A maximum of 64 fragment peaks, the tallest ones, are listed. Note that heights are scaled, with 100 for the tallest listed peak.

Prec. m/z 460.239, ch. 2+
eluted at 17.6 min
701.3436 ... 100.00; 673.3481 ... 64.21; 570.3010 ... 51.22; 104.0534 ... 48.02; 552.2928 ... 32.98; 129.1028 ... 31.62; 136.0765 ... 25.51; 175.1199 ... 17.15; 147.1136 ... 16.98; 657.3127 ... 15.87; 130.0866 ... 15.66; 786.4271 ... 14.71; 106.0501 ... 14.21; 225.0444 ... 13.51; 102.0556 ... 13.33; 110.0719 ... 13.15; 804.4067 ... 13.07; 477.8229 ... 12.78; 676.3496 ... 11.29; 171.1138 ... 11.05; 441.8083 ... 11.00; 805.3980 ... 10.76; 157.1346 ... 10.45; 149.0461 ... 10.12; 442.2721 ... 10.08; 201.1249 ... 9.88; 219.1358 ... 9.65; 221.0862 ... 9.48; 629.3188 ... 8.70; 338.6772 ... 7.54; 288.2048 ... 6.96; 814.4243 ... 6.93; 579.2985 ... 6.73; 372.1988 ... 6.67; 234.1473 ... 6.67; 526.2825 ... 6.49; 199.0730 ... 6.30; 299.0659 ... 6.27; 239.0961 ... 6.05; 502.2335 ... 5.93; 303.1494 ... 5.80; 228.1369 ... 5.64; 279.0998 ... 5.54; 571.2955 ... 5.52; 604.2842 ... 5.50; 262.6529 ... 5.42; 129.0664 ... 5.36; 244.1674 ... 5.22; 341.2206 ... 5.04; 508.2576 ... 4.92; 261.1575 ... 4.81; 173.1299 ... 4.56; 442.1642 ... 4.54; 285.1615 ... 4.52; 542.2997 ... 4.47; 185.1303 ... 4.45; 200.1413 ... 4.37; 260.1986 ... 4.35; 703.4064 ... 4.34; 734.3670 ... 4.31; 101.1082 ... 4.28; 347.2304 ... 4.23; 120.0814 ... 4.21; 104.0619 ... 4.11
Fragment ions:
- y1, 106.0501
- y2, 219.1358
- b3, 372.1988
- b5, 570.3010
- b6, 701.3436
- b7, 814.4243
- y2-H2O, 201.1249
- b5-H2O, 552.2928
- a6, 673.3481
- a7, 786.4271
- immonium M, 104.0534
Likeliest peptide: RNTPTMLS - 90%
Elemental formula: C37H66N12O13S; Bonds covered: 4 of 7; Observed mass: 918.463 Da; Stretches of unproven order: R1-T3, P4-T5

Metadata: Origin (species): Saccharomyces cerevisiae. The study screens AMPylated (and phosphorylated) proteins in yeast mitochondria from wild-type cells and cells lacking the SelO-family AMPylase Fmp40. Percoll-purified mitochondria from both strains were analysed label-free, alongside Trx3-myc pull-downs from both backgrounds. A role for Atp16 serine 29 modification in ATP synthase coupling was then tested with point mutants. The sample: material: mitochondria; genotype: fmp40 deletion; method: Orbitrap Exploris 480, DDA positive mode. Proteins were cut into peptides with trypsin. Precursors were fragmented using HCD.